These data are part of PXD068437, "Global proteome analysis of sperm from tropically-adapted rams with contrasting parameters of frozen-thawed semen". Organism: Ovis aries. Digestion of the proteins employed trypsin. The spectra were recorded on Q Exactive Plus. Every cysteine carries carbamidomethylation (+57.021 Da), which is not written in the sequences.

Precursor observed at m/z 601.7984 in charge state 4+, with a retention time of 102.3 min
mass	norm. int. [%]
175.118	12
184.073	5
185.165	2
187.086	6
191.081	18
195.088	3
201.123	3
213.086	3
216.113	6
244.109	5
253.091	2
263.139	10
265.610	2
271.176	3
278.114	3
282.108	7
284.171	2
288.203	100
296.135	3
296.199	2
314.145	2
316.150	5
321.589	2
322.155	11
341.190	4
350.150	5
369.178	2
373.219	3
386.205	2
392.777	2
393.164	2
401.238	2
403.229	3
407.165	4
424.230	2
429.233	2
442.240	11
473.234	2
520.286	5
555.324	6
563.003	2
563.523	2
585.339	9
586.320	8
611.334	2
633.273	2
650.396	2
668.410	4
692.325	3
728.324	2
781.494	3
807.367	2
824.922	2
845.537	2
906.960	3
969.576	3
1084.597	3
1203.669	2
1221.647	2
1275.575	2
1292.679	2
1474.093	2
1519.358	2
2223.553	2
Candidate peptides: {"YWGWYNEIAHDTSLLITGHK": "99%"}
Modified residues: none
Bond coverage: 13 of 19
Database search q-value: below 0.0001
Order taken from the database: Y1-W2, W4-Y5, N6-I8, T12-S13, H19-K20
Annotated peaks:
284.171 y2
296.135 TGH internal
322.155 a2
341.190 y3
350.150 b2
407.165 b3
424.230 y4-H2O
442.240 y4
555.324 y5
611.334 y11 2+
650.396 y6-H2O
668.410 y6
781.494 y7
824.922 y15 2+
969.576 y9
1084.597 y10
1203.669 y11-H2O
1221.647 y11
1292.679 y12